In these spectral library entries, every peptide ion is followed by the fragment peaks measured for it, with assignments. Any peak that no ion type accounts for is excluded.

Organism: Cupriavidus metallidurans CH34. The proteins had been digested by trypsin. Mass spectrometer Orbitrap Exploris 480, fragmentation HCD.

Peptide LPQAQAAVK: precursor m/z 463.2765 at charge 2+
```text
101.071 / 0.109 = Imm-Q
129.102 / 0.189 = y1-H2O
130.086 / 0.188 = y1-NH3
147.113 / 0.353 = y1
183.149 / 0.157 = a2
198.123 / 0.096 = internal-PQ-CO
200.103 / 0.061 = internal-QA
211.144 / 0.087 = b2
226.118 / 0.285 = internal-PQ
228.170 / 0.019 = y2-H2O
242.150 / 0.015 = internal-AAV
246.181 / 0.119 = y2
271.140 / 0.075 = internal-AQA
297.155 / 0.104 = internal-PQA
317.218 / 0.065 = y3
321.191 / 0.018 = b3-H2O
328.162 / 0.026 = internal-QAQ
339.203 / 0.017 = b3
342.177 / 0.076 = internal-AQAA
388.255 / 0.092 = y4
398.221 / 0.240 = y8-NH3(2+)
399.195 / 0.021 = internal-QAQA
406.734 / 1.000 = y8(2+)
410.241 / 0.016 = b4
425.214 / 0.096 = internal-PQAQ
496.251 / 0.094 = internal-PQAQA
499.286 / 0.045 = y5-NH3
516.315 / 0.072 = y5
538.295 / 0.018 = b5
567.288 / 0.158 = internal-PQAQAA
587.350 / 0.513 = y6
609.334 / 0.038 = b6
680.375 / 0.030 = b7
698.383 / 0.193 = y7-NH3
715.409 / 0.431 = y7
812.462 / 0.173 = y8
```
Conf.: confident